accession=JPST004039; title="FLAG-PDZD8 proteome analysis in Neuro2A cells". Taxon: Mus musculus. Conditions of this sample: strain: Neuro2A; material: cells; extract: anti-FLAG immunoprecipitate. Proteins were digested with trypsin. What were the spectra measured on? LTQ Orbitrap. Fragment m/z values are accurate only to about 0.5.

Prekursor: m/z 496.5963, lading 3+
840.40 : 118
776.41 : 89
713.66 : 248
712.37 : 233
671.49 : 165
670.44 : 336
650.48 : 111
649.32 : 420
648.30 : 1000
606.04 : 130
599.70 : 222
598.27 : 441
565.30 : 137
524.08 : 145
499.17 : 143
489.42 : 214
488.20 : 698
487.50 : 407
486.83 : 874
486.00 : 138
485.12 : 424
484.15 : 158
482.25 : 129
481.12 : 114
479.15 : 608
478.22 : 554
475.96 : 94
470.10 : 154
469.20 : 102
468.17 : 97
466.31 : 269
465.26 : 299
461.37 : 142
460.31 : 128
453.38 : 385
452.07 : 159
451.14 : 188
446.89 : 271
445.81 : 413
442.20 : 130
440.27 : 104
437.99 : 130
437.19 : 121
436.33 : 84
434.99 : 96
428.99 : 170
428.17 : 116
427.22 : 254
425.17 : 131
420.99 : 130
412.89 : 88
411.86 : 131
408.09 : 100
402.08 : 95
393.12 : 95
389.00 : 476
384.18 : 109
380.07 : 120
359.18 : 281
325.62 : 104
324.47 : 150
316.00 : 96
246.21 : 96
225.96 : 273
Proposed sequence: [Carbamidomethyl]-RGLDVNKC[Carbamidomethyl]EIAR
Match probability: 0.55
Runners-up: RGLD[Carbamidomethyl]VNKC[Carbamidomethyl]EIAR [0.05]
The peaks do not settle the modification site.
Measured neutral mass: 1486.767 Da
Ion assignments under the best match:
840.40 : 118 [b7]
776.41 : 89 [y6]
713.66 : 248 [unknown]
712.37 : 233 [b6]
671.49 : 165 [unknown]
670.44 : 336 [unknown]
650.48 : 111 [unknown]
649.32 : 420 [y5 isotope]
648.30 : 1000 [y5]
606.04 : 130 [unknown]
599.70 : 222 [unknown]
598.27 : 441 [b5]
565.30 : 137 [b9 2+]
524.08 : 145 [unknown]
499.17 : 143 [b4]
489.42 : 214 [unknown]
488.20 : 698 [y4]
487.50 : 407 [unknown]
486.83 : 874 [unknown]
486.00 : 138 [unknown]
485.12 : 424 [unknown]
484.15 : 158 [unknown]
482.25 : 129 [unknown]
481.12 : 114 [unknown]
479.15 : 608 [unknown]
478.22 : 554 [unknown]
475.96 : 94 [unknown]
470.10 : 154 [unknown]
469.20 : 102 [unknown]
468.17 : 97 [unknown]
466.31 : 269 [unknown]
465.26 : 299 [unknown]
461.37 : 142 [unknown]
460.31 : 128 [unknown]
453.38 : 385 [unknown]
452.07 : 159 [unknown]
451.14 : 188 [unknown]
446.89 : 271 [unknown]
445.81 : 413 [y7 2+]
442.20 : 130 [unknown]
440.27 : 104 [unknown]
437.99 : 130 [unknown]
437.19 : 121 [unknown]
436.33 : 84 [unknown]
434.99 : 96 [unknown]
428.99 : 170 [unknown]
428.17 : 116 [unknown]
427.22 : 254 [unknown]
425.17 : 131 [unknown]
420.99 : 130 [unknown]
412.89 : 88 [unknown]
411.86 : 131 [unknown]
408.09 : 100 [unknown]
402.08 : 95 [unknown]
393.12 : 95 [unknown]
389.00 : 476 [y6 2+]
384.18 : 109 [b3]
380.07 : 120 [unknown]
359.18 : 281 [y3]
325.62 : 104 [unknown]
324.47 : 150 [unknown]
316.00 : 96 [unknown]
246.21 : 96 [y2]
225.96 : 273 [unknown]